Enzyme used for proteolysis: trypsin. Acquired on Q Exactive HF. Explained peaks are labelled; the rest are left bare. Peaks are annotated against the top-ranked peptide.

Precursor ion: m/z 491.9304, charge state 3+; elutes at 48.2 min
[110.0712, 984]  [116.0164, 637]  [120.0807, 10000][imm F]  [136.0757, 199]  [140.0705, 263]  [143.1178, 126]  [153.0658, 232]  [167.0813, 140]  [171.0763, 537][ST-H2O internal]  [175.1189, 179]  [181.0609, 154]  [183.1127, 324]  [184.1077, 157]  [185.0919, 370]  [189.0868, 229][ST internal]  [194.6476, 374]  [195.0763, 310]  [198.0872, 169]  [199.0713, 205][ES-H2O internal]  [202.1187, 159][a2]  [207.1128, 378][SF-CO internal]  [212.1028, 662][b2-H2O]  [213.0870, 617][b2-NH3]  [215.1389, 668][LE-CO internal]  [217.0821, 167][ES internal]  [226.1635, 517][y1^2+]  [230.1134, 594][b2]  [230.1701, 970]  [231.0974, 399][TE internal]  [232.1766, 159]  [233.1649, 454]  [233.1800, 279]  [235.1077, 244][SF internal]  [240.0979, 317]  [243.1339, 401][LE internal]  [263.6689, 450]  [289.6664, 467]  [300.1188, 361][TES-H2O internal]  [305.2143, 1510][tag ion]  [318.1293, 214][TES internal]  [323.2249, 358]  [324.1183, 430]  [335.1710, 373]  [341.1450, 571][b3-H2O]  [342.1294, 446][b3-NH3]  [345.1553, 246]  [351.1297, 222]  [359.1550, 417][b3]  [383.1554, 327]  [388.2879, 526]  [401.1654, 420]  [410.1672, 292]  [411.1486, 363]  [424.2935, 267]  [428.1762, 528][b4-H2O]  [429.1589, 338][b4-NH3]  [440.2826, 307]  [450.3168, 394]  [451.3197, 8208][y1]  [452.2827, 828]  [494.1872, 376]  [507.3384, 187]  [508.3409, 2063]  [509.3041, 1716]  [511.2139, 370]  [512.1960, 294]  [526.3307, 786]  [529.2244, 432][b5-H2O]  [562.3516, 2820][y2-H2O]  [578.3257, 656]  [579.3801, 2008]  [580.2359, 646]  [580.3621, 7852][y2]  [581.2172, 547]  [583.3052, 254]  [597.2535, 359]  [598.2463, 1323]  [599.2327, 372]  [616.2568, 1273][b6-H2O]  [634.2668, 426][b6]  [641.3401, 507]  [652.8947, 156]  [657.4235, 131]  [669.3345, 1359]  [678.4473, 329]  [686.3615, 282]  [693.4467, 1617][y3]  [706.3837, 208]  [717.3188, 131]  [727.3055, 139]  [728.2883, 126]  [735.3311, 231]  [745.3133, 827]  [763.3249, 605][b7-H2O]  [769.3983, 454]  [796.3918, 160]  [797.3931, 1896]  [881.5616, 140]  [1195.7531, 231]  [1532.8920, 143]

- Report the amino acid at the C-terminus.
  Lysine (K)

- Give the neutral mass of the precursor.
  Taking the proton mass 1.00728 off the m/z and then multiplying by 3 gives 1472.769 Da.

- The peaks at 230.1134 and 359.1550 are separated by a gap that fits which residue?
  The residue mass of glutamate (E) is 129.0426, which matches the gap of 129.0416.

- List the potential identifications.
  QTESTSFLEK(+304.21)
Match confidence: 99%

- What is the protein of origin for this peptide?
  Proteasome subunit alpha type-6 (Psma6, P60901), residues 172 to 181.

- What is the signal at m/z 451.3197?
  You are looking at y1 at m/z 451.3197, which corresponds to the last residue (K), charge 1+.

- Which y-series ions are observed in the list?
  y1, y2 and y3.